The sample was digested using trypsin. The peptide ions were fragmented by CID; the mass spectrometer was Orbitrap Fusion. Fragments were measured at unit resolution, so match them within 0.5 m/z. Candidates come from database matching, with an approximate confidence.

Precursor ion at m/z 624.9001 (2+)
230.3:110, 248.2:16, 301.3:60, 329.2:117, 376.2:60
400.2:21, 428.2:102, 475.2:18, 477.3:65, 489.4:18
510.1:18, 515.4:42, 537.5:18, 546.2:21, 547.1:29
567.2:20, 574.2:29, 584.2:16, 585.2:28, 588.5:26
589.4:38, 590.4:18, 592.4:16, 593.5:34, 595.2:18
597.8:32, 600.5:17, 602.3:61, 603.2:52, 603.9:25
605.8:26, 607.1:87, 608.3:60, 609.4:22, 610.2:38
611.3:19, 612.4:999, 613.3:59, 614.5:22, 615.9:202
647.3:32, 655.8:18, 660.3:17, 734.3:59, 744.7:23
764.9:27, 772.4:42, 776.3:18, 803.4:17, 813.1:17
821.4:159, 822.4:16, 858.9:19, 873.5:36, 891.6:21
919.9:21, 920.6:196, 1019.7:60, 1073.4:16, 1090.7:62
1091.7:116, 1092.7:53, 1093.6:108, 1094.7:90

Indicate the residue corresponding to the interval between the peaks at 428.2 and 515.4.
The gap amounts to 87.2; the matching residue is serine (S) at residue mass 87.0.

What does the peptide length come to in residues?
7 residues long.

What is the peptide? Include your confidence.
#1 (tmt)-VVSSK(ac)TK(tmt) [0.99]

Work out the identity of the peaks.
301.3,a1
329.2,b1
376.2,y1
400.2,a2
428.2,b2
477.3,y2
515.4,b3
602.3,b4
615.9,precursor-H2O^2+
647.3,y3
734.3,y4
772.4,b5
821.4,y5
822.4,y5 isotope
873.5,b6
920.6,y6

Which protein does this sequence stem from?
Nucleolar RNA helicase 2 (DDX21, Q9NR30), residues 106 to 112.

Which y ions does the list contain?
y1, y2, y3, y4, y5 and y6.

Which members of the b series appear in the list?
b1, b2, b3, b4, b5 and b6.